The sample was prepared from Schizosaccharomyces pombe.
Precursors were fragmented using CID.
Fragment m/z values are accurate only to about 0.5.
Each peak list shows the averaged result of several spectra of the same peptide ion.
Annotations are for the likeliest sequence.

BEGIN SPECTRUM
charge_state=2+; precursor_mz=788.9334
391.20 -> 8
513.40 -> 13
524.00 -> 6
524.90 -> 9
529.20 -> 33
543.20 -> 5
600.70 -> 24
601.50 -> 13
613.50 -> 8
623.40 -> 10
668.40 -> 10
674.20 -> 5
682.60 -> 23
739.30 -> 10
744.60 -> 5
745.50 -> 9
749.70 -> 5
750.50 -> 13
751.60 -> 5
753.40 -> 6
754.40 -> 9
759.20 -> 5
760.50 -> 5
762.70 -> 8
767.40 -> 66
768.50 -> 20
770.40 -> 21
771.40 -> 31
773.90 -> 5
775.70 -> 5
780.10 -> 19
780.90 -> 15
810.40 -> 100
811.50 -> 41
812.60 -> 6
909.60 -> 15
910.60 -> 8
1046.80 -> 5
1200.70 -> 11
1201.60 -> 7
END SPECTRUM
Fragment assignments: 513.40 [y4], 810.40 [y7], 909.60 [y8], 1046.80 [y9], 1200.70 [y11], 682.60 [y12++], 668.40 [b6], 767.40 [b7], 780.10 [precursor-H2O++], 768.50 [b7 iso1], 811.50 [y7 iso1], 910.60 [y8 iso1], 1201.60 [y11 iso1]
Possible peptides: {"VNYPGHVPLSPLQR": 0.99}
Protein: Ubiquinone biosynthesis protein coq4, mitochondrial (coq4, O94453)
Protein positions: 45-58